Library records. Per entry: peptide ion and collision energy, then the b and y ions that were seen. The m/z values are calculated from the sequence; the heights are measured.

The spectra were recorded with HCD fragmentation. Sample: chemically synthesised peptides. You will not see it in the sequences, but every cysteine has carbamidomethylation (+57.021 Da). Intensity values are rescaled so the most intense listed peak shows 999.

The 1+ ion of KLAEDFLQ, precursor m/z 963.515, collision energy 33
147.076|370 <y1>
242.186|170 <b2>
260.160|370 <y2>
313.223|300 <b3>
407.229|70 <y3>
442.266|549 <b4>
522.256|80 <y4>
557.293|989 <b5>
651.298|50 <y5>
704.361|859 <b6>
722.336|60 <y6>
817.445|999 <b7>

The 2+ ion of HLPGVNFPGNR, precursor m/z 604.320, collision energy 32
175.119|30 <y1>
251.150|539 <b2>
443.236|50 <y4>
479.249|90 <y9²⁺>
535.791|20 <y10²⁺>
590.305|20 <y5>
704.347|30 <y6>
860.437|40 <y8>
957.490|999 <y9>
1070.574|30 <y10>

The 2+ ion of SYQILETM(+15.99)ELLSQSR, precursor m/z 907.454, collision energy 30
175.119|180 <y1>
251.103|350 <b2>
262.151|190 <y2>
379.161|999 <b3>
390.210|150 <y3>
477.242|719 <y4>
490.247|20 <y8²⁺>
492.245|340 <b4>
590.326|370 <y5>
605.329|110 <b5>
703.410|210 <y6>
734.372|60 <b6>
782.406|20 <y13²⁺>
832.452|270 <y7>
979.488|210 <y8>
1080.535|460 <y9>
1111.498|50 <b9>
1209.578|549 <y10>
1322.662|559 <y11>
1435.746|210 <y12>

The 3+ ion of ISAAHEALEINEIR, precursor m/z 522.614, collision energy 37
175.119|380 <y1>
201.123|150 <b2>
272.160|10 <b3>
288.203|739 <y2>
305.153|40 <b6²⁺>
340.672|40 <b7²⁺>
343.198|10 <b4>
417.246|210 <y3>
531.289|999 <y4>
609.299|220 <b6>
612.323|360 <y10²⁺>
644.373|729 <y5>
647.841|60 <y11²⁺>
680.336|529 <b7>
683.360|40 <y12²⁺>
726.876|230 <y13²⁺>
773.415|549 <y6>
793.420|190 <b8>
886.499|390 <y7>
922.463|210 <b9>
957.536|749 <y8>
1086.579|649 <y9>
1223.638|70 <y10>
1294.675|20 <y11>

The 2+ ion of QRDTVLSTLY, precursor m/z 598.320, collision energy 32
182.081|411 <y1>
285.167|33 <b2>
295.165|355 <y2>
300.659|78 <b5²⁺>
357.201|233 <b6²⁺>
396.213|11 <y3>
400.194|22 <b3>
400.717|33 <b7²⁺>
451.241|11 <b8²⁺>
483.245|11 <y4>
501.242|78 <b4>
600.310|999 <b5>
713.394|611 <b6>
800.426|289 <b7>
901.474|921 <b8>
1014.558|244 <b9>

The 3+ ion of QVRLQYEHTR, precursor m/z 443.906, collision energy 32
175.119|316 <y1>
207.116|278 <y3²⁺>
249.163|25 <b4²⁺>
271.638|38 <y4²⁺>
276.167|367 <y2>
313.193|38 <b5²⁺>
353.169|76 <y5²⁺>
384.235|51 <b3>
413.226|999 <y3>
417.199|13 <y6²⁺>
473.741|13 <y7²⁺>
497.319|354 <b4>
542.268|493 <y4>
551.791|303 <y8²⁺>
578.299|13 <b9²⁺>
601.325|316 <y9²⁺>
625.378|202 <b5>
705.331|341 <y5>
788.441|63 <b6>
833.390|38 <y6>
917.484|38 <b7>
946.474|25 <y7>

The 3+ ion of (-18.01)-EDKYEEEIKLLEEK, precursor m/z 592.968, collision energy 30
147.113|579 <y1>
227.066|30 <b2>
276.155|999 <y2>
316.187|40 <y5²⁺>
355.161|120 <b3>
380.234|330 <y6²⁺>
388.659|10 <b6²⁺>
405.198|170 <y3>
436.776|599 <y7²⁺>
453.180|10 <b7²⁺>
501.298|90 <y8²⁺>
518.225|150 <b4>
518.282|370 <y4>
565.819|180 <y9²⁺>
573.769|10 <b9²⁺>
630.340|290 <y10²⁺>
631.366|759 <y5>
647.267|240 <b5>
686.853|60 <b11²⁺>
711.872|260 <y11²⁺>
751.375|110 <b12²⁺>
759.461|330 <y6>
775.919|10 <y12²⁺>
776.310|170 <b6>
815.896|60 <b13²⁺>
872.545|70 <y7>
905.352|280 <b7>
1001.588|20 <y8>
1018.436|230 <b8>
1130.630|20 <y9>
1146.531|50 <b9>
1259.615|30 <b10>
1372.699|10 <b11>

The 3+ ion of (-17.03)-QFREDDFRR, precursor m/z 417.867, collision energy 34
175.119|130 <y1>
239.648|999 <y3²⁺>
259.108|20 <b2>
297.161|100 <y4²⁺>
354.675|30 <y5²⁺>
415.209|40 <b3>
419.196|40 <y6²⁺>
544.251|20 <b4>
659.278|130 <b5>
774.305|280 <b6>

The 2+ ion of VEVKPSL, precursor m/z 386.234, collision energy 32
132.102|40 <y1>
219.134|80 <y2>
229.118|190 <b2>
316.187|999 <y3>
444.282|210 <y4>
543.350|130 <y5>
672.393|120 <y6>

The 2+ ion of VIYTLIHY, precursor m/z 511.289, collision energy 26
213.160|300 <b2>
319.140|290 <y2>
405.213|60 <y6²⁺>
432.224|60 <y3>
545.308|100 <y4>
646.356|150 <y5>
809.419|999 <y6>
922.503|90 <y7>

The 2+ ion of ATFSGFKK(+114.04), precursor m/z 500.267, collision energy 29
173.092|370 <b2>
261.156|130 <y1>
320.160|10 <b3>
340.690|10 <y5²⁺>
389.251|240 <y2>
407.193|30 <b4>
414.224|140 <y6²⁺>
464.748|20 <y7²⁺>
536.319|200 <y3>
593.341|549 <y4>
680.373|999 <y5>
827.441|649 <y6>
928.489|30 <y7>

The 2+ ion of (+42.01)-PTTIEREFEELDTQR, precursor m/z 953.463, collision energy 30
175.119|200 <y1>
241.118|30 <b2>
303.178|30 <y2>
342.166|70 <b3>
404.225|999 <y3>
455.250|60 <b4>
519.252|50 <y4>
584.293|20 <b5>
632.336|150 <y5>
661.820|280 <y10²⁺>
726.342|20 <y11²⁺>
740.394|40 <b6>
761.379|180 <y6>
833.408|20 <y13²⁺>
869.436|60 <b7>
890.421|40 <y7>
1016.505|50 <b8>
1037.490|90 <y8>
1145.547|150 <b9>
1166.532|70 <y9>
1274.590|160 <b10>
1387.674|50 <b11>
1502.701|450 <b12>
1603.749|20 <b13>
1731.807|40 <b14>